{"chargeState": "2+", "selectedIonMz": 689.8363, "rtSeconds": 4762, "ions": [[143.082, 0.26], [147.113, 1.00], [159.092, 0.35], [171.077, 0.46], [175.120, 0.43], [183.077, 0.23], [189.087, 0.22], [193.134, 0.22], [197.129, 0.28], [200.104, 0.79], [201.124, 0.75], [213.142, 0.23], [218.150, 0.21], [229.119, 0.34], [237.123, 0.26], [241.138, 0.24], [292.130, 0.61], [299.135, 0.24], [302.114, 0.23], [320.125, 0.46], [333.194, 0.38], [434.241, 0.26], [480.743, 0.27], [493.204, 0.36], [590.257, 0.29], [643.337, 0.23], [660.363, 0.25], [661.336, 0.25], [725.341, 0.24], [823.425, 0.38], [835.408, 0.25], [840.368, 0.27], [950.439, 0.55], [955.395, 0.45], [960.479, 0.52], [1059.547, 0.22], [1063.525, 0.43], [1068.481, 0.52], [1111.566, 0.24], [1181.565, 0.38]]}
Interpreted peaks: {"y(1) +K": 147.113, "y(2) +A": 218.150, "y(6)": 660.363, "y(7) +Y": 823.425, "y(8) +H": 960.479, "y(8)^2": 480.743, "y(2)-NH3": 201.124, "y(6)-NH3": 643.337}
Candidates:
1) (+27.99)-NYIHYIEEAAK - 70%
Measured neutral mass: 1377.658 Da

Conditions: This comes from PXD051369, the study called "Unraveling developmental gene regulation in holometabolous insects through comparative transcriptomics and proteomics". The sample was taken from Bombyx mori. Recorded for this sample: material: whole animal; time: pupa, day 3 post-pupation; stage: pupa. The proteins underwent trypsin digestion. The spectra come from Orbitrap Exploris 480, and fragmentation was by HCD.